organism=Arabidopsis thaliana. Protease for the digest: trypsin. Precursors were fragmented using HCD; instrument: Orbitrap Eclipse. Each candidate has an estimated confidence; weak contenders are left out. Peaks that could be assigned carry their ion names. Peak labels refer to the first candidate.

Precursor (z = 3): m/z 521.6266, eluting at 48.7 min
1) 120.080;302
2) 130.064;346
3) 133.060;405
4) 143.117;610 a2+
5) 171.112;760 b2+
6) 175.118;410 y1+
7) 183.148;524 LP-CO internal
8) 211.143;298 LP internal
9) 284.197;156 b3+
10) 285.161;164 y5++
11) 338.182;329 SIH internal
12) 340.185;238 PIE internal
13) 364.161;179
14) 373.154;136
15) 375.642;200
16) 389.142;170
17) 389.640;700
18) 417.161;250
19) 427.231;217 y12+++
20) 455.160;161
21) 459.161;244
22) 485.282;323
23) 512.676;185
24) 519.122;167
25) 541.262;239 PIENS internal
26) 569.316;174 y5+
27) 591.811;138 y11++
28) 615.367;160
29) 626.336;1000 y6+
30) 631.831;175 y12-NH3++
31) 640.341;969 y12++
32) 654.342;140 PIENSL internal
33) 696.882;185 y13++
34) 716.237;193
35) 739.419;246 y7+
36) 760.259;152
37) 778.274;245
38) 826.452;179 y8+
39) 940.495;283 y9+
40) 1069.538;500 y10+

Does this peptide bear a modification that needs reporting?
None to report.

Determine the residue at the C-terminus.
Arginine, symbol R.

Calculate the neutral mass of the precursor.
Subtract 1.00728 from the m/z and multiply the result by 3: 1561.858 Da.

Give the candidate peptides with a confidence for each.
AVLPIENSLGGSIHR [0.99]